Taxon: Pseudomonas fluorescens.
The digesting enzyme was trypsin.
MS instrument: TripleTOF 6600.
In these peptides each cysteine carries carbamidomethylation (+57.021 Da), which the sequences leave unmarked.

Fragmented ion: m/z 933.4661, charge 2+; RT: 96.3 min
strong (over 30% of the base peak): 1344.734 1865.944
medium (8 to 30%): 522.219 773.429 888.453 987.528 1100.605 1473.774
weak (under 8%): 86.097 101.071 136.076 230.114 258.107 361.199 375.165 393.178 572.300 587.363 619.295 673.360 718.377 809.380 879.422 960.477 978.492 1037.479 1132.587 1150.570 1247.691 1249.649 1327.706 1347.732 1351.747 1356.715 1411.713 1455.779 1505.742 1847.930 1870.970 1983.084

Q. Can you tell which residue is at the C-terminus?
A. Arginine, symbol R.

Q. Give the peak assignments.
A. 86.097 (immonium L/I) | 101.071 (immonium Q) | 136.076 (immonium Y) | 230.114 (int. TQ) | 258.107 (int. QE) | 361.199 (y2) | 375.165 (b3-H2O) | 393.178 (b3) | 522.219 (b4) | 587.363 (y4) | 773.429 (y6) | 879.422 (b7) | 888.453 (y7) | 960.477 (b8-H2O) | 978.492 (b8) | 987.528 (y8) | 1100.605 (y9) | 1247.691 (y10) | 1327.706 (y11-NH3) | 1344.734 (y11) | 1455.779 (y12-H2O) | 1473.774 (y12) | 1505.742 (b13) | 1865.944 (parent)

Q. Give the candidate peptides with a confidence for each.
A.
1. YTQEPFLVDGELIWR	probable